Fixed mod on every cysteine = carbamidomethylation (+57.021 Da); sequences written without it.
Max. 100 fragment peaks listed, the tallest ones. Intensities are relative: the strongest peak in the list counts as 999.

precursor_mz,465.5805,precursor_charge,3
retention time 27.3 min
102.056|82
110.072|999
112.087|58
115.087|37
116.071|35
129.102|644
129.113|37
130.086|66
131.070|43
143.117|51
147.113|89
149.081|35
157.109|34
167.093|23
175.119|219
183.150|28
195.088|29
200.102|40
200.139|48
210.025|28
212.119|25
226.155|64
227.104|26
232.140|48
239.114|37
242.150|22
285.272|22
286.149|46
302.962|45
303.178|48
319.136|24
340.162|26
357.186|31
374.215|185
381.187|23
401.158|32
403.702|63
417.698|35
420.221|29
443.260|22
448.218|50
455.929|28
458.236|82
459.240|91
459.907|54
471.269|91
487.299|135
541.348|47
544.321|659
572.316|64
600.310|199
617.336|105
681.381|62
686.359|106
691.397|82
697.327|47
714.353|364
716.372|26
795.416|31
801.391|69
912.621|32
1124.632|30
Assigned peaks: E immonium = 102.056, H immonium = 110.072, R-NH3 immonium = 112.087, a1+ = 129.113, y1-H2O+ = 157.109, HG-CO internal = 167.093, y1+ = 175.119, HG internal = 195.088, AQ internal = 200.102, GIA internal = 242.150, y2-NH3+ = 286.149, y2+ = 303.178, y3-NH3+ = 357.186, y3+ = 374.215, b7-NH3++ = 417.698, prec-NH3+++ = 459.907, b4+ = 471.269, y4+ = 487.299, y5+ = 544.321, a5+ = 572.316, b5+ = 600.310, y6+ = 681.381, a6+ = 686.359, b6-NH3+ = 697.327, b6+ = 714.353, y7+ = 795.416
ID: RLSNENHGIAQR - 0.99
Chemical formula: C56H95N23O19
Theoretical neutral mass: 1393.7175 Da
Error: +1.6 ppm
Intensity explained: 62%
Bond coverage: 8 of 11
From protein: Inter-alpha-trypsin inhibitor heavy chain H2 (ITIH2, P19823)
Residues: 464-475
Taxon: Homo sapiens
Precursor neutral mass: 1393.720 Da
Order not fixed by the main ion series: R1-N4

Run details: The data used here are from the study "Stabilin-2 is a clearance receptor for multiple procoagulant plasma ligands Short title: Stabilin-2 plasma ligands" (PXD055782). Source species: Homo sapiens. Sample details: material: cultured cells incubated with human plasma; treatment: human plasma and biotin (TurboID proximity labeling); extract: streptavidin pull-down of biotinylated proteins. The digestion used trypsin. Instrument: Q Exactive (fragmentation by HCD).